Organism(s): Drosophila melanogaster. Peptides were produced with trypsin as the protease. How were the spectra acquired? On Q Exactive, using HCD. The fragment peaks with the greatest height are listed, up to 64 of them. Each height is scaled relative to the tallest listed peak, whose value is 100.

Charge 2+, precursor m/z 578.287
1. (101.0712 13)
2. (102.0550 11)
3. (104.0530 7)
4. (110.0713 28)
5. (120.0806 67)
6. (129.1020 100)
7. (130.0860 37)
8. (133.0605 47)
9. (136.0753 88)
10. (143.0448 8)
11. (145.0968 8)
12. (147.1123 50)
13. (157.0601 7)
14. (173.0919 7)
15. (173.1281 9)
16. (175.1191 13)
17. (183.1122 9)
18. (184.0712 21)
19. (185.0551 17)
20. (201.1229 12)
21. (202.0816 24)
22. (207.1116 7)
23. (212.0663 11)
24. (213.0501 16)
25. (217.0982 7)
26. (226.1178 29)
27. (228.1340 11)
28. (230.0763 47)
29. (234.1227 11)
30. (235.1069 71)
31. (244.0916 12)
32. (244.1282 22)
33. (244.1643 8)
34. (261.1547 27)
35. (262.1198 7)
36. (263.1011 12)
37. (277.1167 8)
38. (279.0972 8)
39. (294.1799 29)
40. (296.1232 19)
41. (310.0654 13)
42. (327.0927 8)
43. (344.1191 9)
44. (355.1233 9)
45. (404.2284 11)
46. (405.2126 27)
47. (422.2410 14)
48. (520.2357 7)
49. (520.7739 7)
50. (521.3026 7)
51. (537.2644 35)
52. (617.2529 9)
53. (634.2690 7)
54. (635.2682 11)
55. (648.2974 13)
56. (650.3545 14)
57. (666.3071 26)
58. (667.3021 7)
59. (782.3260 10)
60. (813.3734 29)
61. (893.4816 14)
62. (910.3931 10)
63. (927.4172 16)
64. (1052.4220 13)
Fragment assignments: 102.0550 [imm E], 120.0806 [imm F], 129.1020 [y1-H2O], 130.0860 [y1-NH3], 147.1123 [y1], 235.1069 [a2], 244.1282 [y2-NH3], 261.1547 [y2], 263.1011 [b2], 405.2126 [internal-KEF], 520.2357 [internal-FDKE], 520.7739 [y8^2], 521.3026 [y4], 617.2529 [b5-H2O], 635.2682 [b5], 650.3545 [y5], 782.3260 [b6], 893.4816 [y7]
Peptide call: DFDKEFINK 99%
Mods: none; Molecular formula: C53H78N12O17; Calculated mass: 1154.5608 Da; Cleavages seen: 7 of 8; Protein match: Cwc25 (Cwc25, Q9VQF5); Position in protein: 476-484; Residues the ladder does not order: D3-K4